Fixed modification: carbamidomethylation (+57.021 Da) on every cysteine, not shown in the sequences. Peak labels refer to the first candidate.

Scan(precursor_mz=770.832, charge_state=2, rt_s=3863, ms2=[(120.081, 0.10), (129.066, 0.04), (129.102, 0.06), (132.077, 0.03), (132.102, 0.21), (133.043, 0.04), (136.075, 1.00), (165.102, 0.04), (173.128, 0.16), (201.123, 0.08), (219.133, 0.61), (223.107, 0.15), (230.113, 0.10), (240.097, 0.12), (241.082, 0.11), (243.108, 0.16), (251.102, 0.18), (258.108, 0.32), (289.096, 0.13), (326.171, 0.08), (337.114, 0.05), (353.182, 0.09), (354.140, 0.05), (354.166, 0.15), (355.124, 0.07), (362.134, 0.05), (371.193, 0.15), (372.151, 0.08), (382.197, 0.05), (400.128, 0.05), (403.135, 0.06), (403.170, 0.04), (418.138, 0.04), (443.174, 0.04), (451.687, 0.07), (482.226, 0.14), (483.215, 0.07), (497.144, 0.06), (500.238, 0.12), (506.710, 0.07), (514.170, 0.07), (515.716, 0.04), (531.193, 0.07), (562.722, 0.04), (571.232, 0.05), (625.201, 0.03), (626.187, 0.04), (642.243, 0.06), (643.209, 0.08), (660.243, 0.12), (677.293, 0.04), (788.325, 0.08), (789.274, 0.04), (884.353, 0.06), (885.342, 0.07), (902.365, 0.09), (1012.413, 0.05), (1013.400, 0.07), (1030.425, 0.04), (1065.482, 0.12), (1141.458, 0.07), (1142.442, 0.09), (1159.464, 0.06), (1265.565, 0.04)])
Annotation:
* 132.102 = y1+
* 219.133 = y2+
* 382.197 = y3+
* 258.108 = b2+
* 371.193 = b3+
* 500.238 = b4+
* 788.325 = b6+
* 902.365 = b7+
* 1030.425 = b8+
* 1159.464 = b9+
* 201.123 = y2-H2O+
* 240.097 = b2-H2O+
* 241.082 = b2-NH3+
* 353.182 = b3-H2O+
* 354.166 = b3-NH3+
* 482.226 = b4-H2O+
* 884.353 = b7-H2O+
* 885.342 = b7-NH3+
* 1012.413 = b8-H2O+
* 1013.400 = b8-NH3+
* 1141.458 = b9-H2O+
* 1142.442 = b9-NH3+
* 230.113 = a2+
* 223.107 = internal YS-CO
* 243.108 = internal QN
* 251.102 = internal YS
* 289.096 = internal CQ
* 354.140 = internal NQE-H2O
* 372.151 = internal NQE
* 400.128 = internal ECQ-H2O
* 418.138 = internal ECQ
* 531.193 = internal CQNQ
* 133.043 = immonium C(cam)
* 136.075 = immonium Y
Peptide call: QEIECQNQEYSL
How sure: confident
Also possible: -
Chemical formula: C63H97N17O26S
Explained intensity: 73%
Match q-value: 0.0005
Source protein: Keratin, type I cytoskeletal 9 (KRT9, P35527)
Taxon: Homo sapiens
Observed mass: 1539.649 Da
Stretches of unproven order: Q1-E2, C5-Q6

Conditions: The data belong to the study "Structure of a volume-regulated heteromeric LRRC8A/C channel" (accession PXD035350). Species listed for the study: Homo sapiens and Mus musculus. Proteins were digested with trypsin. Instrument for these spectra: Orbitrap Exploris 480.